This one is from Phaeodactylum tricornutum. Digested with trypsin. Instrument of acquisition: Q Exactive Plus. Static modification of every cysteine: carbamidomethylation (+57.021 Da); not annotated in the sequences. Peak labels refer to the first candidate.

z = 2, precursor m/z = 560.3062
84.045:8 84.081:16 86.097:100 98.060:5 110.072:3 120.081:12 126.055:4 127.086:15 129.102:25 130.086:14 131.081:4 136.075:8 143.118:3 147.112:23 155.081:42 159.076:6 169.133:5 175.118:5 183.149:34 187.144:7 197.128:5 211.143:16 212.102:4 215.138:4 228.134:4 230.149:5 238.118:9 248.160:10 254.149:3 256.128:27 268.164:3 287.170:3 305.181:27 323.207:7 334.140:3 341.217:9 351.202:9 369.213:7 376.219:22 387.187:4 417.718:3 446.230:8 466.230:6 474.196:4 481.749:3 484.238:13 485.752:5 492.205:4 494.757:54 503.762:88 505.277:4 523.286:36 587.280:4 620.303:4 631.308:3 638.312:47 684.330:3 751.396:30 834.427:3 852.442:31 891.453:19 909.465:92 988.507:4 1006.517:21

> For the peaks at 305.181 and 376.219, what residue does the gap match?
The separation is 71.038, consistent with alanine (A) at residue mass 71.037.

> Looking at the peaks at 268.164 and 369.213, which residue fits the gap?
Observed 101.049, residue mass 101.048, matched to threonine (T).

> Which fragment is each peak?
y1 +K = 147.112, y2 +T = 248.160, y3 +G = 305.181, y4 +A = 376.219, y5 +F = 523.286, y6 +D = 638.312, y7 +I = 751.396, y8 +T = 852.442, y9 +G = 909.465, y10 +P = 1006.517, y10++ = 503.762, b2 +LP = 211.143, b3 +G = 268.164, b4 +T = 369.213, y1-H2O = 129.102, y1-NH3 = 130.086, y2-H2O = 230.149, y3-H2O = 287.170, y5-H2O = 505.277, y6-H2O = 620.303, y8-H2O = 834.427, y8-H2O++ = 417.718, y9-H2O = 891.453, y9-H2O++ = 446.230, y10-H2O = 988.507, y10-H2O++ = 494.757, b4-H2O = 351.202, a2 = 183.149, a4 = 341.217, int. PG-CO = 127.086, int. GT-CO = 131.081, int. PG = 155.081, int. GT = 159.076, int. TI-CO = 187.144, int. TI-H2O = 197.128, int. TI = 215.138, int. PGT-H2O = 238.118, int. PGT = 256.128, int. DFA = 334.140, int. GTID = 387.187, int. PGTID = 484.238, int. PGTIDF = 631.308, imm. K-NH3 = 84.081, imm. L/I = 86.097, imm. F = 120.081

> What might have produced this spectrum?
LPGTIDFAGTK
Confidence: confident, 99%

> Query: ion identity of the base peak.
It is imm. L/I at m/z 86.097: the immonium ion of leucine or isoleucine.